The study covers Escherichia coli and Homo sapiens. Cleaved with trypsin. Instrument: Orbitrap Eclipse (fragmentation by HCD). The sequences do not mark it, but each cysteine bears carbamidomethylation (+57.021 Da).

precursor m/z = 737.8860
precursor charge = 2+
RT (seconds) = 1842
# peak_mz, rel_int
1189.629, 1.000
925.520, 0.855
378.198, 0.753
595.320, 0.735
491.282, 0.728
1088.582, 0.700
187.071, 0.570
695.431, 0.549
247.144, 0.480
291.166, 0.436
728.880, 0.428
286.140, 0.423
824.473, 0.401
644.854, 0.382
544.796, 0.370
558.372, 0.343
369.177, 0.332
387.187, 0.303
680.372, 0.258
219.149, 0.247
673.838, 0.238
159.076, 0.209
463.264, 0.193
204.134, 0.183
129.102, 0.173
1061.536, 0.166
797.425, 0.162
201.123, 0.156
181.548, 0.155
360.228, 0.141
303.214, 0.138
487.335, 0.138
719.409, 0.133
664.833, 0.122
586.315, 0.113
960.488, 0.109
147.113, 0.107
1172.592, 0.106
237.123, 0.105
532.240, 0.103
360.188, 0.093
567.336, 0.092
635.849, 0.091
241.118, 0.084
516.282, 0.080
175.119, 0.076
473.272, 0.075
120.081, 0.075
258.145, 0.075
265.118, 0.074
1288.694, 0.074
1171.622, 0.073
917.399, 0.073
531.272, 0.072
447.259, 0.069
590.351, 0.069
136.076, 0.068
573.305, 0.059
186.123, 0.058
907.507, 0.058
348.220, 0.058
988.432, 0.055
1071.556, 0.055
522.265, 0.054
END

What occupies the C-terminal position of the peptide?
The residue is lysine (K).

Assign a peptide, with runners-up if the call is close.
DAVTYTEHAK[Propionyl]RK
Estimated probability: 0.90

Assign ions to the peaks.
147.113 = y1, 303.214 = y2, 487.335 = y3, 558.372 = y4, 695.431 = y5, 824.473 = y6, 925.520 = y7, 463.264 = y7^2, 1088.582 = y8, 544.796 = y8^2, 1189.629 = y9, 595.320 = y9^2, 1288.694 = y10, 644.854 = y10^2, 680.372 = y11^2, 187.071 = b2, 286.140 = b3, 387.187 = b4, 917.399 = b8, 988.432 = b9, 664.833 = b11^2, 129.102 = y1-H2O, 907.507 = y7-H2O, 1071.556 = y8-NH3, 1171.622 = y9-H2O, 586.315 = y9-H2O^2, 635.849 = y10-H2O^2, 369.177 = b4-H2O, 532.240 = b5-H2O, 159.076 = a2, 258.145 = a3, 728.880 = precursor-H2O^2, 201.123 = int. VT, 237.123 = int. TY-CO, 265.118 = int. TY, 522.265 = int. EHAK[Propionyl], 136.076 = Imm-Y